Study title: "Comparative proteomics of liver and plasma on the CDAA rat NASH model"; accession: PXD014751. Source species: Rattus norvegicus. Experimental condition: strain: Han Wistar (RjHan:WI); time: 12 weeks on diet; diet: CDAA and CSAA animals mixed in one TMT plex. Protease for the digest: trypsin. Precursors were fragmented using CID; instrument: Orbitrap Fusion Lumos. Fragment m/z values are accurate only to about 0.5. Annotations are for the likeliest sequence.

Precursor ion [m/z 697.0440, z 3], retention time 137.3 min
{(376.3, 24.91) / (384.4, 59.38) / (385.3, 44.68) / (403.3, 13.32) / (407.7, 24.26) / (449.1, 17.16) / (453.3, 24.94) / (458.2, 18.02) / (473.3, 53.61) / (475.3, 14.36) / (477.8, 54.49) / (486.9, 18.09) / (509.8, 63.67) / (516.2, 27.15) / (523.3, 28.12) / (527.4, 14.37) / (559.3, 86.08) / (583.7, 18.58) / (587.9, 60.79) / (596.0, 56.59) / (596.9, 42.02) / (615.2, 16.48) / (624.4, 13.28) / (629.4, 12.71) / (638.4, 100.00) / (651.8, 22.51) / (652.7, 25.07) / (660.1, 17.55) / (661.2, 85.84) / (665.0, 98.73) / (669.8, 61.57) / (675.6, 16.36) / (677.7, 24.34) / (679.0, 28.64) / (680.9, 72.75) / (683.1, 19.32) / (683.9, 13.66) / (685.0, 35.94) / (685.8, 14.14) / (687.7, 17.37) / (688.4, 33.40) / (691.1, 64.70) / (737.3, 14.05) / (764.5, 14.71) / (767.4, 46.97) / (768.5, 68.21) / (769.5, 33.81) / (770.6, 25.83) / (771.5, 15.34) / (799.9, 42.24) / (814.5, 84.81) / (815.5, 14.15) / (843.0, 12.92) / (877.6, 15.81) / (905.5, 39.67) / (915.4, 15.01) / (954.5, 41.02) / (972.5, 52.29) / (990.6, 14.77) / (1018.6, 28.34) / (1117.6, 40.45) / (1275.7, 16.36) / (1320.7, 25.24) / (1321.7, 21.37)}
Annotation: 376.3 (y1 +K[+229.1629]), 473.3 (y2 +P), 814.5 (y5 +PED), 407.7 (y5^2), 915.4 (y6 +T), 458.2 (y6^2), 972.5 (y7 +G), 486.9 (y7^2), 905.5 (b7), 1018.6 (b8 +L), 509.8 (b8^2), 1117.6 (b9 +V), 559.3 (b9^2), 587.9 (b10^2 +G), 1275.7 (b11 +T), 638.4 (b11^2), 527.4 (y8-18^2), 629.4 (b11-18^2), 799.9 (b14-18^2), 691.1 (parent-18^3), 815.5 (y5 13C)
Assignment: [+229.1629]-ATEM[+15.9949]GGILVGTPEDPK[+229.1629]
How sure: near certain
Precursor mass error: -3.7 ppm; Intensity explained: 39%; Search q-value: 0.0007; Source protein: Bifunctional epoxide hydrolase 2 (Ephx2, P80299); Protein positions: 421-436; Species: Rattus norvegicus; Order not shown by the fragments: A1-I7, P12-D14